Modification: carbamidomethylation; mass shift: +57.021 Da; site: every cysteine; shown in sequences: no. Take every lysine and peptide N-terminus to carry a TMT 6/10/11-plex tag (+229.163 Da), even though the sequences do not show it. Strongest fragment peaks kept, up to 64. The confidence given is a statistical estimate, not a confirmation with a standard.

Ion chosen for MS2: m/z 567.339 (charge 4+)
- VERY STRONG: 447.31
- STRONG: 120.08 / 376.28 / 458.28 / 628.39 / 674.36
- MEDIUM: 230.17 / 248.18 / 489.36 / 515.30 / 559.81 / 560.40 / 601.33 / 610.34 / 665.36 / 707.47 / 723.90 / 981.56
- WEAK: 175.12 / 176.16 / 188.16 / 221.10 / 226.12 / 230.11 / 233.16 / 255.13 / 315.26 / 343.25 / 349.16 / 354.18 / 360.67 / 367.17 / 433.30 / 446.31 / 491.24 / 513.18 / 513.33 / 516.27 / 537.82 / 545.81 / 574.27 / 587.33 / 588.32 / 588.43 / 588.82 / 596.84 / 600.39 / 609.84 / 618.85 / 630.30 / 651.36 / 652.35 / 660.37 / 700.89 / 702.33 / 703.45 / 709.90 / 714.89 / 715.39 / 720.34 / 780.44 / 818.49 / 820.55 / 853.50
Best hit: IN[Deamidated]GIPQQHTQVLFIAK
Match probability: 99%
Mods: deamidation on N2
Molecular formula: C99[13C]8H174N24[15N]2O27
Organism: Homo sapiens
Precursor neutral mass: 2265.327 Da
Stretches of unproven order: P5-Q6
Fragment ions: 376.28 [y1 +K], 447.31 [y2 +A], 560.40 [y3 +I], 707.47 [y4 +F], 820.55 [y5 +L], 343.25 [b1 +I], 458.28 [b2 +N[Deamidated]], 515.30 [b3 +G], 628.39 [b4 +I], 853.50 [b6 +PQ], 981.56 [b7 +Q], 559.81 [b8^2 +H], 610.34 [b9^2 +T], 674.36 [b10^2 +Q], 723.90 [b11^2 +V], 780.44 [b12^2 +L], 601.33 [b9-H2O^2], 665.36 [b10-H2O^2], 714.89 [b11-H2O^2], 315.26 [a1], 600.39 [a4], 226.12 [internal PQ], 230.11 [internal TQ], 349.16 [internal QHT-H2O], 354.18 [internal PQQ], 367.17 [internal QHT], 491.24 [internal PQQH], 720.34 [internal PQQHTQ], 120.08 [immonium F], 230.17 [cleaved tag], 715.39 [b11-H2O^2 M+1]

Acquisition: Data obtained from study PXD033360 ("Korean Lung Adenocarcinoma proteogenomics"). Organism: Homo sapiens. Sample details: material: lung tissue; clinical group: never-smoker lung adenocarcinoma without EGFR or ALK alteration; extract: tryptic peptides, high-pH reversed-phase fraction, global proteome; fraction: 14. The proteins had been digested by trypsin. Run on Q Exactive, fragmented with HCD.